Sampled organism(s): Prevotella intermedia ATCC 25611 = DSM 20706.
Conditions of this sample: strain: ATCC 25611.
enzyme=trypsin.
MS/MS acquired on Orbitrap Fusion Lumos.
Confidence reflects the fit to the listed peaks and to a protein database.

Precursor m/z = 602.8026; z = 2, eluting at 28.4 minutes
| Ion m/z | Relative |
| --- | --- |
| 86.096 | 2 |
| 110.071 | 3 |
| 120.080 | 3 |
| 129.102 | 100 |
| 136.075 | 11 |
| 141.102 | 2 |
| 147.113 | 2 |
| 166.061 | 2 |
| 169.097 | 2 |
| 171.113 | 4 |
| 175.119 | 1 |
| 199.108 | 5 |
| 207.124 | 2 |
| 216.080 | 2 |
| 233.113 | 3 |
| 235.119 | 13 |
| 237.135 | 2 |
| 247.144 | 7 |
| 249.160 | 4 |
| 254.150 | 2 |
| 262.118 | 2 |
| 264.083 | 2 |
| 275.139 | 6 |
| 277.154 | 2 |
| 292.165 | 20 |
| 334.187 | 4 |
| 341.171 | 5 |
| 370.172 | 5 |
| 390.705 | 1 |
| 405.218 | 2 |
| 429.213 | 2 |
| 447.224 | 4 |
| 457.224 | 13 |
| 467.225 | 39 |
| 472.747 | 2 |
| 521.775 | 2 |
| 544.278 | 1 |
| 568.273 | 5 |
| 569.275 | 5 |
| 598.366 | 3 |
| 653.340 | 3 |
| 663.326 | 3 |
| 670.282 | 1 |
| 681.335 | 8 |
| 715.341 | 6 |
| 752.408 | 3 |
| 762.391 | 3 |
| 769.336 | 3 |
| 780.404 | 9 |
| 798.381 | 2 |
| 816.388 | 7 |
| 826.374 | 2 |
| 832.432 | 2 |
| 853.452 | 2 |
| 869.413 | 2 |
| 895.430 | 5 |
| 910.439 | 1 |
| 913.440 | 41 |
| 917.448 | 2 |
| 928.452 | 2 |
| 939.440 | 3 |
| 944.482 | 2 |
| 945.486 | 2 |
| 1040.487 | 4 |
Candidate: YKPTFTPHVD
Probability correct: 99%
PTMs: none; Theoretical neutral mass: 1203.5924 Da; Matched intensity: 51%; Bonds covered: 7 of 9; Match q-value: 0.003; Protein match: Large ribosomal subunit protein uL13 (rplM, A0A0H5AZI5); Protein positions: 45-54; Protein's organism: Prevotella intermedia; Stretches of unproven order: Y1-K2, V9-D10
Fragment assignments:
m/z 233.11: y2
m/z 370.17: y3
m/z 467.23: y4
m/z 568.27: y5
m/z 715.34: y6
m/z 816.39: y7
m/z 913.44: y8
m/z 457.22: y8++
m/z 292.17: b2
m/z 798.38: y7-H2O
m/z 895.43: y8-H2O
m/z 275.14: b2-NH3
m/z 171.11: int. PT-CO
m/z 199.11: int. PT
m/z 207.12: int. PH-CO
m/z 235.12: int. PH
m/z 237.14: int. HV
m/z 334.19: int. PHV
m/z 447.22: int. PTFT
m/z 544.28: int. PTFTP
m/z 681.34: int. PTFTPH
m/z 110.07: Imm-H
m/z 120.08: Imm-F
m/z 136.08: Imm-Y